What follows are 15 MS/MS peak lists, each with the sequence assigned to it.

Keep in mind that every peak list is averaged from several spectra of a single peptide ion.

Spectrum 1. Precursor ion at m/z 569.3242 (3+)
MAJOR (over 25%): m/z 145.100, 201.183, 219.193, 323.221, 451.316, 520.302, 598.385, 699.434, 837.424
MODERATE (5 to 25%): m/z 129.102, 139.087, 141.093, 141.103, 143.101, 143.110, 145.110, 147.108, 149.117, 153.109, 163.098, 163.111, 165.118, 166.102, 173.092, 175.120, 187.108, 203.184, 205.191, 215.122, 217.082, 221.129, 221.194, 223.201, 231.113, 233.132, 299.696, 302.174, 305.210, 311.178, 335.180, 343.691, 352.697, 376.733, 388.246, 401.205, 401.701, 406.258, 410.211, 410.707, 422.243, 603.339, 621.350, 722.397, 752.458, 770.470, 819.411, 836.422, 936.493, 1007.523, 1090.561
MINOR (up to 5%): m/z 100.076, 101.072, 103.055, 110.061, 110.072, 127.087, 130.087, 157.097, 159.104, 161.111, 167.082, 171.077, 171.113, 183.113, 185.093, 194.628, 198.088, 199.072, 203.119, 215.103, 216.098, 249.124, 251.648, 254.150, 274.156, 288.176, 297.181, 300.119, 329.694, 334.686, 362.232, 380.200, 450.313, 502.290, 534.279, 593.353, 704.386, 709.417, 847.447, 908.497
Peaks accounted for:
451.32  y1
598.39  y2
299.70  y2^2
699.43  y3
770.47  y4
406.26  b1
520.30  b2
621.35  b3
722.40  b4
837.42  b5
936.49  b6
1007.52  b7
752.46  y4-18
376.73  y4-18^2
502.29  b2-18
603.34  b3-18
704.39  b4-18
819.41  b5-18
1090.56  b8-18
593.35  a3
908.50  a6
305.21  tag ion
Potential peptides:
* [+304.2054]-TNTTDVATFK[+304.2054] 99%

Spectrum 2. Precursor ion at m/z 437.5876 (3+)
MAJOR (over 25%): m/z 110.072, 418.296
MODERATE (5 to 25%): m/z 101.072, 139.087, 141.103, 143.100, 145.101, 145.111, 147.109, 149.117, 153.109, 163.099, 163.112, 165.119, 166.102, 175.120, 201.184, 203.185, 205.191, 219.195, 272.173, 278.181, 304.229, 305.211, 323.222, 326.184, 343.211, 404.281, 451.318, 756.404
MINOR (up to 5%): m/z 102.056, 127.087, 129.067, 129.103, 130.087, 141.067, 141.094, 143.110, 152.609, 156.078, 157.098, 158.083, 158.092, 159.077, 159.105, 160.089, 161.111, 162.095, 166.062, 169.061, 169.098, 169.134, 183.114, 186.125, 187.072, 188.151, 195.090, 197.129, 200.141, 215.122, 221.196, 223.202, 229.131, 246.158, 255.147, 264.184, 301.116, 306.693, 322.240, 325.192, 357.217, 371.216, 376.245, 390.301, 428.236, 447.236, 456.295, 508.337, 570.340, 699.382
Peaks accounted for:
175.12  y1
246.16  y2
343.21  y3
456.30  y4
570.34  y5
699.38  y6
756.40  y7
447.24  y8^2
418.30  b1
278.18  b2^2
306.69  b3^2
371.22  b4^2
428.24  b5^2
158.09  y1-17
229.13  y2-17
326.18  y3-17
390.30  a1
301.12  int. GEN
325.19  int. NIP
102.06  immonium E
110.07  immonium H
305.21  tag ion
Potential peptides:
* [+304.2054]-LHGENIPAR 99%

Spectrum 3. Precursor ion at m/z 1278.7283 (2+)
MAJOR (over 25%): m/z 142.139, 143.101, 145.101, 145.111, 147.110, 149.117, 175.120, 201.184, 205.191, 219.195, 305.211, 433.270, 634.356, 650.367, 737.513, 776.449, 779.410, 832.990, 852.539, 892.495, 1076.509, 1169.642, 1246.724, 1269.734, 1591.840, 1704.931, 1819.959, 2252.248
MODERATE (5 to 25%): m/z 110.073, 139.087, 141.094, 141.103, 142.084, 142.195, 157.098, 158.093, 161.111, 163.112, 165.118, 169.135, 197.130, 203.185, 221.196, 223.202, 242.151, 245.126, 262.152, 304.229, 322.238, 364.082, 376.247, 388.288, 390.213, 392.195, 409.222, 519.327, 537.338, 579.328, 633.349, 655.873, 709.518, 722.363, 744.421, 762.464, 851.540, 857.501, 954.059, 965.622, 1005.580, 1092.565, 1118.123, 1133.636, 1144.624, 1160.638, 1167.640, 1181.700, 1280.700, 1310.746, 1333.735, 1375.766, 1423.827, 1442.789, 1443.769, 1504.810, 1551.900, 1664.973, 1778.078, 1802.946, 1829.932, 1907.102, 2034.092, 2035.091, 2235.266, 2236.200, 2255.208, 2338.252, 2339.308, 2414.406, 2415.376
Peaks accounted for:
175.12  y1
262.15  y2
409.22  y3
579.33  y5
650.37  y6
779.41  y7
892.50  y8
1005.58  y9
1133.64  y10
1246.72  y11
1375.77  y12
1504.81  y13
1591.84  y14
1704.93  y15
1819.96  y16
737.51  b1
852.54  b2
965.62  b3
1181.70  b5
1310.75  b6
1423.83  b7
1551.90  b8
776.45  b8^2
1664.97  b9
832.99  b9^2
1778.08  b10
1907.10  b11
954.06  b11^2
158.09  y1-17
245.13  y2-17
392.20  y3-17
1802.95  y16-17
709.52  a1
1269.73  parent-18^2
242.15  int. LQ
305.21  tag ion
Potential peptides:
* [+304.2054]-K[+304.2054]DLSEELQILEAGLFSR 99%

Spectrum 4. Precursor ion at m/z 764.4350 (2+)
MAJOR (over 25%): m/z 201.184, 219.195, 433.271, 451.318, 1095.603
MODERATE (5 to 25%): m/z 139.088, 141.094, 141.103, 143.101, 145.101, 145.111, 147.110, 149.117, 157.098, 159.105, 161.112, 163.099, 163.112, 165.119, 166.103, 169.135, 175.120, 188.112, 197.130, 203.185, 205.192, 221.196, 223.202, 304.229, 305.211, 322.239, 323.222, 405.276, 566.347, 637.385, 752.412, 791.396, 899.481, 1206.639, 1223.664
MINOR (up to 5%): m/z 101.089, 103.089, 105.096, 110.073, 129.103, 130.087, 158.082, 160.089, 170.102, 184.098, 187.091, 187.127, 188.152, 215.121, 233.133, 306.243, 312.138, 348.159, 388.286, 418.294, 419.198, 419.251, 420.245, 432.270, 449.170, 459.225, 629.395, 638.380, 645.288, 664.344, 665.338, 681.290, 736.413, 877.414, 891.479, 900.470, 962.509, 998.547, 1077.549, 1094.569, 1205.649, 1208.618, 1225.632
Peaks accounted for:
451.32  y1
566.35  y2
637.39  y3
752.41  y4
899.48  y5
998.55  y6
1095.60  y7
433.27  b1
629.40  b3
891.48  b5
1077.55  b7
405.28  a1
449.17  int. FDAD
459.23  int. PVFD
645.29  int. PVFDAD
305.21  tag ion
638.38  y3 13C
900.47  y5 13C
Potential peptides:
* [+304.2054]-QPVFDADK[+304.2054] 99%

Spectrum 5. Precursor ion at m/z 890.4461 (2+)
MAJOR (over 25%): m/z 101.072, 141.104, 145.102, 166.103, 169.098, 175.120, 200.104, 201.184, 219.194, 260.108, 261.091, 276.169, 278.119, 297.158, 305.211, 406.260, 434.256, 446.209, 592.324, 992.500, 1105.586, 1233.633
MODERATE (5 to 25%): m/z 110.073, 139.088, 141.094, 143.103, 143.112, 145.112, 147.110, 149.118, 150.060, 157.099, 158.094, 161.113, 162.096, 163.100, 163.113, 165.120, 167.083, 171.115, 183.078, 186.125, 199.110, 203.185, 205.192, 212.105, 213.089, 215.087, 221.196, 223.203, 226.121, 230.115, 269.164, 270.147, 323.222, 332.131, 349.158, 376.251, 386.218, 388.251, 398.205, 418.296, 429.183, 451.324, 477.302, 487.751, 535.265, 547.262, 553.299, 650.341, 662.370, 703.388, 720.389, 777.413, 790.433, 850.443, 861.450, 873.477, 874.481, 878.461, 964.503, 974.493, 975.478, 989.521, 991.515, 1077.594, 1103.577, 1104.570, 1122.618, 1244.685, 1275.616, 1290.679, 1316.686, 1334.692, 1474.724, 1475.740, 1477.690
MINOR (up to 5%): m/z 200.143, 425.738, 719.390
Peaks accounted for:
150.06  y1
278.12  y2
349.16  y3
446.21  y4
547.26  y5
406.26  b1
477.30  b2
592.32  b3
720.39  b4
777.41  b5
878.46  b6
992.50  b7
1105.59  b8
1233.63  b9
1334.69  b10
260.11  y2-18
261.09  y2-17
332.13  y3-17
429.18  y4-17
861.45  b6-17
974.49  b7-18
975.48  b7-17
1316.69  b10-18
964.50  a7
1077.59  a8
270.15  int. TPA
297.16  int. PAQ
398.21  int. QTPA
101.07  immonium Q
305.21  tag ion
Potential peptides:
* [+304.2054]-TADQGTNIQTPAQM 99%

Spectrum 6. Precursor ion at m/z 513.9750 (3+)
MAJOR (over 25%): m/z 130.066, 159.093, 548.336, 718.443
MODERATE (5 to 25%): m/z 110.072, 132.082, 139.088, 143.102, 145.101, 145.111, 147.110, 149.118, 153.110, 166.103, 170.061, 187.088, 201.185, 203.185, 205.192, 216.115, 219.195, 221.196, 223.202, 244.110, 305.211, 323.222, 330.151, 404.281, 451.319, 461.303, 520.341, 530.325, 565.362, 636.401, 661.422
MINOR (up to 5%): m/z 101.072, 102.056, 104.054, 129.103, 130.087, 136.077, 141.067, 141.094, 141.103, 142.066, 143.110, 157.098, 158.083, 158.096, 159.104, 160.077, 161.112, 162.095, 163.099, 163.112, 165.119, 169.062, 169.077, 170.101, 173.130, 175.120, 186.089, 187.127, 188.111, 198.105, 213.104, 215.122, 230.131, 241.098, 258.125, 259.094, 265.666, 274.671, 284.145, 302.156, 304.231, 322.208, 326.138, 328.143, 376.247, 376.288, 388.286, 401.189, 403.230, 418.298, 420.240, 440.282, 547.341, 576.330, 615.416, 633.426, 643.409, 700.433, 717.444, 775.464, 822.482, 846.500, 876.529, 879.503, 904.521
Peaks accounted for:
451.32  y1
565.36  y2
636.40  y3
822.48  y4
879.50  y5
404.28  b1
461.30  b2
548.34  b3
661.42  b4
718.44  b5
904.52  b6
274.67  y2-17^2
403.23  y4-17^2
530.33  b3-18
643.41  b4-18
700.43  b5-18
376.29  a1
520.34  a3
633.43  a4
876.53  a6
158.10  int. AN-28
186.09  int. AN
216.12  int. GW-28
230.13  int. WA-28
244.11  int. GW
258.13  int. WA
159.09  immonium W
305.21  tag ion
Potential peptides:
* [+304.2054]-VGSLGWANK[+304.2054] 99%

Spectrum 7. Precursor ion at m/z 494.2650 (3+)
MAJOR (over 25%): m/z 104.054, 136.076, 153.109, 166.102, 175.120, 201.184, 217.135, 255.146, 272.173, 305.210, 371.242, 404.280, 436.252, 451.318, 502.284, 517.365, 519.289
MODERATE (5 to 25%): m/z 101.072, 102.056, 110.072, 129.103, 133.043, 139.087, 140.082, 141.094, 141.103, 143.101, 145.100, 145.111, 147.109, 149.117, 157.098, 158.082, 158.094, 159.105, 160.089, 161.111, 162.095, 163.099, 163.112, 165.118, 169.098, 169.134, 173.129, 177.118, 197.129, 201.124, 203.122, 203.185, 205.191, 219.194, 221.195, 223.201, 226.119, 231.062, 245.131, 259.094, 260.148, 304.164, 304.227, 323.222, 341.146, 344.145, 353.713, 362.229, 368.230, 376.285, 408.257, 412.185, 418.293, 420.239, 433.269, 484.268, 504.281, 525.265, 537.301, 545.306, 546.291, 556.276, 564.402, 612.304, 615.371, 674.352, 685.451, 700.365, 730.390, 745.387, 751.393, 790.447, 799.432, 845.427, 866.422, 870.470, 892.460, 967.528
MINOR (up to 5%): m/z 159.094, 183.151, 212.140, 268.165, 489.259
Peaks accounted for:
175.12  y1
272.17  y2
371.24  y3
502.28  y4
615.37  y5
730.39  y6
845.43  y7
436.25  b1
537.30  b2
751.39  b4
866.42  b5
158.09  y1-17
255.15  y2-17
484.27  y4-18
519.29  b2-18
408.26  a1
344.15  int. DDI
104.05  immonium M
305.21  tag ion
Potential peptides:
* [+304.2054]-MTVDDIMVPR 99%

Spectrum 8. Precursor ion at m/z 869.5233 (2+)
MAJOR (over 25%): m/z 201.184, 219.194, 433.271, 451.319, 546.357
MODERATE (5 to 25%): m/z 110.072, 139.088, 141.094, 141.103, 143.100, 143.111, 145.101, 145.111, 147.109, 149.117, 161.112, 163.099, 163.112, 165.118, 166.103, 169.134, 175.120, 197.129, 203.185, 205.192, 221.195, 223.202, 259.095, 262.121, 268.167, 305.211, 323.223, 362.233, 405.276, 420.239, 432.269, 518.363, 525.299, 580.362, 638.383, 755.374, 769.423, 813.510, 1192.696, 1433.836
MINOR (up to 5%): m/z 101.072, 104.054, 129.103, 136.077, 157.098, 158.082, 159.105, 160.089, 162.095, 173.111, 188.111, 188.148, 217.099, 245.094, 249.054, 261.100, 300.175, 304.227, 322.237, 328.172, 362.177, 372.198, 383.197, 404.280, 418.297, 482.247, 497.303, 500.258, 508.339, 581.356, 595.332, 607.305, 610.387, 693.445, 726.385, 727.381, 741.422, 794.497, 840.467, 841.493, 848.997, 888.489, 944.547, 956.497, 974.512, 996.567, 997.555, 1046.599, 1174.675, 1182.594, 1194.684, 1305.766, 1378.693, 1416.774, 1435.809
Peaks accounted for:
451.32  y1
580.36  y2
693.45  y3
794.50  y4
996.57  y6
1192.70  y8
1305.77  y9
433.27  b1
546.36  b2
813.51  b5
944.55  b6
1174.68  y8-18
405.28  a1
518.36  a2
268.17  int. PVA
500.26  int. PVAMT
101.07  immonium Q
104.05  immonium M
305.21  tag ion
581.36  y2 13C
997.56  y6 13C
Potential peptides:
* [+304.2054]-QIPVAMTLEK[+304.2054] 99%

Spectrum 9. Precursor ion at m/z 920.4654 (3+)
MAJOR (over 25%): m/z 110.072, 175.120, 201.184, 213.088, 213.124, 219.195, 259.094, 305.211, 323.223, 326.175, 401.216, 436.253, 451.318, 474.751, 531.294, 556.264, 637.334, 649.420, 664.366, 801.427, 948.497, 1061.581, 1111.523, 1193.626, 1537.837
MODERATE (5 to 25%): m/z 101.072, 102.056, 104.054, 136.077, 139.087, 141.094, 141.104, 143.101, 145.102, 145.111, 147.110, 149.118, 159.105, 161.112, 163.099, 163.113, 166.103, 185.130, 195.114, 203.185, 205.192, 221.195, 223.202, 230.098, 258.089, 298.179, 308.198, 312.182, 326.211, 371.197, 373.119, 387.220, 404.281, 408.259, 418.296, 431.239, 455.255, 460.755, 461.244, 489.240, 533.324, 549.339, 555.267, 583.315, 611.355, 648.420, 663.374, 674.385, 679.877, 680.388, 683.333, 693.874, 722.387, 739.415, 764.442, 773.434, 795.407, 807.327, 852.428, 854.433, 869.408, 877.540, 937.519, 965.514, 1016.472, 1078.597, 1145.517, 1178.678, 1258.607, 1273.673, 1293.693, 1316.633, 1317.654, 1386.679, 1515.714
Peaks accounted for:
451.32  y1
611.36  y2
739.42  y3
854.43  y4
1111.52  y6
556.26  y6^2
404.28  b1
533.32  b2
664.37  b3
801.43  b4
401.22  b4^2
948.50  b5
474.75  b5^2
1061.58  b6
531.29  b6^2
1273.67  b8
637.33  b8^2
693.87  b9^2
722.39  y3-17
773.43  a4
326.18  int. LPD
373.12  int. PC[+57.0215]D
489.24  int. PDIY
101.07  immonium Q
102.06  immonium E
104.05  immonium M
110.07  immonium H
136.08  immonium Y
305.21  tag ion
Potential peptides:
* [+304.2054]-VEMHFLPDIYVPC[+57.0215]DQC[+57.0215]K[+304.2054] 99%

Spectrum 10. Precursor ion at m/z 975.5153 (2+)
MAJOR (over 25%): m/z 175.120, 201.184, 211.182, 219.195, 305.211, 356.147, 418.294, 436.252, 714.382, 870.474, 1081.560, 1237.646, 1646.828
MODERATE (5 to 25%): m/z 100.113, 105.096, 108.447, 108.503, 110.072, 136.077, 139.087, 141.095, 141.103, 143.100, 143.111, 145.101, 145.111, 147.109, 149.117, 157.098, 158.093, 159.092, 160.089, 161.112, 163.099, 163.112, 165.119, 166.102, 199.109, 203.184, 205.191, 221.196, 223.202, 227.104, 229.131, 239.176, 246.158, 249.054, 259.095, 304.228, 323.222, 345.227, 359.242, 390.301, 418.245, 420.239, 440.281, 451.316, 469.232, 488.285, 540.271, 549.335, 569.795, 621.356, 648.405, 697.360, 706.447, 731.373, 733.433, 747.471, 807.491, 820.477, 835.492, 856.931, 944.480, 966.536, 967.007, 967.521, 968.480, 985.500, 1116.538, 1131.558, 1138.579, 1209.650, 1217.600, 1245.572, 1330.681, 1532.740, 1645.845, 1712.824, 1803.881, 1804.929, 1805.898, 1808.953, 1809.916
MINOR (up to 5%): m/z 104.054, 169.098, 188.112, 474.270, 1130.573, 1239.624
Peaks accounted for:
175.12  y1
345.23  y3
474.27  y4
731.37  y7
944.48  y9
1130.57  y10
1217.60  y11
1330.68  y12
1532.74  y14
418.29  b1
820.48  b5
158.09  y1-17
390.30  a1
967.01  parent-17^2
159.09  immonium W
305.21  tag ion
967.52  parent-17^2 13C
Potential peptides:
* [+304.2054]-LSDISWNVAGEEAVR 98%

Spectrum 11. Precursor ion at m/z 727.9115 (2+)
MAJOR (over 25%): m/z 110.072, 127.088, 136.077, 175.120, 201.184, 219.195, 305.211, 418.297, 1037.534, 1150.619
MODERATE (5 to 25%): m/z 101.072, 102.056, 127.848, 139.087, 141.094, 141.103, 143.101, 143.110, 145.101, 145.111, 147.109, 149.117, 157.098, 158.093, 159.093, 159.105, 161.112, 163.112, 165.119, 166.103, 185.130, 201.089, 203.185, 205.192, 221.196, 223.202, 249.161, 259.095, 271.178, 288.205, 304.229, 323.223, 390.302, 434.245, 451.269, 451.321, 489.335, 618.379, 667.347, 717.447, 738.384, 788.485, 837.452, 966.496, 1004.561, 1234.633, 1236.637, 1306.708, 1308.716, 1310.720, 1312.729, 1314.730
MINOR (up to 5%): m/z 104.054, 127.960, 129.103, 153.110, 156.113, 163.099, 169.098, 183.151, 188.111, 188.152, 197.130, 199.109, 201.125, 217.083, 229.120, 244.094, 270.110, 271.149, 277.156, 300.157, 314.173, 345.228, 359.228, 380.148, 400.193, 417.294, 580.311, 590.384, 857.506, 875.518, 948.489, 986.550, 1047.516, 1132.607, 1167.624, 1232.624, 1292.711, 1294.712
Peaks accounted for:
175.12  y1
288.21  y2
451.27  y3
580.31  y4
667.35  y5
738.38  y6
837.45  y7
966.50  y8
1037.53  y9
418.30  b1
489.34  b2
618.38  b3
717.45  b4
788.49  b5
875.52  b6
1004.56  b7
1167.62  b8
158.09  y1-17
271.18  y2-17
434.25  y3-17
948.49  y8-18
857.51  b6-18
986.55  b7-18
390.30  a1
590.38  a3
300.16  int. AEV
380.15  int. SEY
102.06  immonium E
136.08  immonium Y
305.21  tag ion
Potential peptides:
* [+304.2054]-LAEVASEYLR 99%

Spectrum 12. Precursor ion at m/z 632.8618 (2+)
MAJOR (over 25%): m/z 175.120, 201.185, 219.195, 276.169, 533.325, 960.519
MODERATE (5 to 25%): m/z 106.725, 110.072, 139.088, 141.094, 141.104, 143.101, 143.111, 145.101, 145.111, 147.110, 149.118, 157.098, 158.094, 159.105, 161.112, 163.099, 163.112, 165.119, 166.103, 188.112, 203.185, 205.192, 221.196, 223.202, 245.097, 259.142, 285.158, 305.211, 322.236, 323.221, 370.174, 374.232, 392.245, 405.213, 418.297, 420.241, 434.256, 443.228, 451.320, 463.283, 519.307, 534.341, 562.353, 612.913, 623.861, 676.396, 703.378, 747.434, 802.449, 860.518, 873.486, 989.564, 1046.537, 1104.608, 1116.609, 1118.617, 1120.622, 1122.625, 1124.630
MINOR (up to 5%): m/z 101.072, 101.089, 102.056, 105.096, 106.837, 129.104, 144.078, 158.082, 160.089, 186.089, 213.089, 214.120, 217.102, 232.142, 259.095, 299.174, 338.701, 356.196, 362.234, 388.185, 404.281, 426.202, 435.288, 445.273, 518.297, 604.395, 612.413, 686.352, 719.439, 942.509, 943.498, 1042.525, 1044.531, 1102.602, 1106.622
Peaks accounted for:
175.12  y1
276.17  y2
405.21  y3
518.30  y4
703.38  y6
802.45  y7
873.49  y8
392.25  b1
463.28  b2
562.35  b3
676.40  b4
747.43  b5
860.52  b6
989.56  b7
158.09  y1-17
259.14  y2-17
388.19  y3-17
686.35  y6-17
445.27  b2-18
435.29  a2
719.44  a5
623.86  parent-18^2
285.16  int. AVN
299.17  int. NAI
356.20  int. AVNA
102.06  immonium E
305.21  tag ion
Potential peptides:
* [+304.2054]-SAVNAIETR 99%

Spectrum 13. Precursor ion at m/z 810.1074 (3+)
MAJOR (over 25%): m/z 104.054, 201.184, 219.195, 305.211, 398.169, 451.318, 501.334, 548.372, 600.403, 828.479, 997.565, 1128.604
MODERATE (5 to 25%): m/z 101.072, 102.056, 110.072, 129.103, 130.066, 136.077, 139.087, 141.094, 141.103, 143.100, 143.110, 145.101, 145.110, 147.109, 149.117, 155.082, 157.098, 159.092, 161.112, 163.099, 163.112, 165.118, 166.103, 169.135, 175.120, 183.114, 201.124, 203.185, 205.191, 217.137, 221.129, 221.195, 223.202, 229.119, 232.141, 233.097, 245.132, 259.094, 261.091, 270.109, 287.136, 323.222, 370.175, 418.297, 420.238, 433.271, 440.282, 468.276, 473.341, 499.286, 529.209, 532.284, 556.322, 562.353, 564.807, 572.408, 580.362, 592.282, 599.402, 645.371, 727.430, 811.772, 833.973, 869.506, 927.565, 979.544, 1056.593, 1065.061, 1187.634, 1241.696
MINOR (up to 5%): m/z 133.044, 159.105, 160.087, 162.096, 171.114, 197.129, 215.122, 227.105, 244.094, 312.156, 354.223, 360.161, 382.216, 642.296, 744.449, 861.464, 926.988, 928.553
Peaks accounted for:
451.32  y1
580.36  y2
727.43  y3
828.48  y4
1056.59  y6
1187.63  y7
501.33  b2
600.40  b3
869.51  b6
997.57  b7
1128.60  b8
1241.70  b9
562.35  y2-18
473.34  a2
572.41  a3
270.11  int. PGD
360.16  int. MEV
398.17  int. PGDQ
529.21  int. PGDQM
642.30  int. PGDQMI
101.07  immonium Q
102.06  immonium E
104.05  immonium M
305.21  tag ion
Potential peptides:
* [+304.2054]-PVVPGDQMIMEVTFEK[+304.2054] 99%

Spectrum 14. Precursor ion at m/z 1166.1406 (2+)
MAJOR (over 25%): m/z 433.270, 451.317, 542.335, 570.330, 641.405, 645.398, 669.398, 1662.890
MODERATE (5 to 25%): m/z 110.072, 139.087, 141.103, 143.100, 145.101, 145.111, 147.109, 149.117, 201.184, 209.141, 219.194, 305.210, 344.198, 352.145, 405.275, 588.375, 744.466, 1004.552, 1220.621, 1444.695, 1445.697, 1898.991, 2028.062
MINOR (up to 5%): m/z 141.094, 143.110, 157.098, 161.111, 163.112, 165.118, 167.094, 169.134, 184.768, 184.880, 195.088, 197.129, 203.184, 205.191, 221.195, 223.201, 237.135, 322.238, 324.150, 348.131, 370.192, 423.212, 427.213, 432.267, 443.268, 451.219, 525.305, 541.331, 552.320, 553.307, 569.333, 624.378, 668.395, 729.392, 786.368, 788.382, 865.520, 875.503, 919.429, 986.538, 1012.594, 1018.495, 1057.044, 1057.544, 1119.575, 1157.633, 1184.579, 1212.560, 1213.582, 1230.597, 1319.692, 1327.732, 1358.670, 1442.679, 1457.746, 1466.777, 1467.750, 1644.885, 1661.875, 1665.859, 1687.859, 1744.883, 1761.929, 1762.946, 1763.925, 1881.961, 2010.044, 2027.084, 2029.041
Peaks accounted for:
451.32  y1
588.38  y2
645.40  y3
744.47  y4
875.50  y5
1004.55  y6
1119.58  y7
1220.62  y8
1319.69  y9
1466.78  y10
1662.89  y12
1761.93  y13
1898.99  y14
433.27  b1
570.33  b2
669.40  b3
865.52  b5
1012.59  b6
1327.73  b9
986.54  y6-18
1644.89  y12-18
1881.96  y14-17
552.32  b2-18
553.31  b2-17
405.28  a1
542.34  a2
641.41  a3
1157.63  parent-17^2
157.10  int. VG
167.09  int. GH-28
169.13  int. VP-28
195.09  int. GH
197.13  int. VP
209.14  int. HV-28
237.14  int. HV
344.20  int. PVF
443.27  int. VPVF
110.07  immonium H
305.21  tag ion
1762.95  y13 13C
1763.93  y13 13C2
Potential peptides:
* [+304.2054]-QHVPVFVTDEMVGHK[+304.2054] 99%

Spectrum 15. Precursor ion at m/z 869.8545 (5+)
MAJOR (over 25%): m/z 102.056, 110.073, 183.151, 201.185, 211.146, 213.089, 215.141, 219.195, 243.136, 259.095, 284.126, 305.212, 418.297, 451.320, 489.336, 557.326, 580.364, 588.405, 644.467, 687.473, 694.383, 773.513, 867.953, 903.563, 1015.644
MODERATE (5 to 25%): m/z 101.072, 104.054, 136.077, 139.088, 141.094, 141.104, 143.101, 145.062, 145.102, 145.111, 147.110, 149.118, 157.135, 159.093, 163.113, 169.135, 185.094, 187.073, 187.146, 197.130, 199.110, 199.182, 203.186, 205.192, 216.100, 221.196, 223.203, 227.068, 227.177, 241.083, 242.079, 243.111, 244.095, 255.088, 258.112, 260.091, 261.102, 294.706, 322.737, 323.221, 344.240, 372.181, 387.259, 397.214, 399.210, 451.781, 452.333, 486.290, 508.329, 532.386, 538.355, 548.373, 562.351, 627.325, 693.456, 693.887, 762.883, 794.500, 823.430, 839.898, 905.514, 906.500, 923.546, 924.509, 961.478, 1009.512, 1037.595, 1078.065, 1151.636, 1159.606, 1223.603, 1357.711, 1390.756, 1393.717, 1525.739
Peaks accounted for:
451.32  y1
580.36  y2
693.46  y3
794.50  y4
923.55  y5
1151.64  y7
906.50  y13^2
1078.07  y16^2
1159.61  y17^2
1357.71  y21^2
418.30  b1
644.47  b3
773.51  b4
1015.64  b6
562.35  y2-18
905.51  y5-18
242.08  int. DGS-18
260.09  int. DGS
284.13  int. PDA
372.18  int. IEE
397.21  int. PDAL
102.06  immonium E
110.07  immonium H
136.08  immonium Y
305.21  tag ion
Potential peptides:
* [+304.2054]-LIIEELLEDGSDPDALYTIEHHLSADDLETLEK[+304.2054] 90%

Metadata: Organism(s): Escherichia coli. The technique used to fragment the peptides was HCD.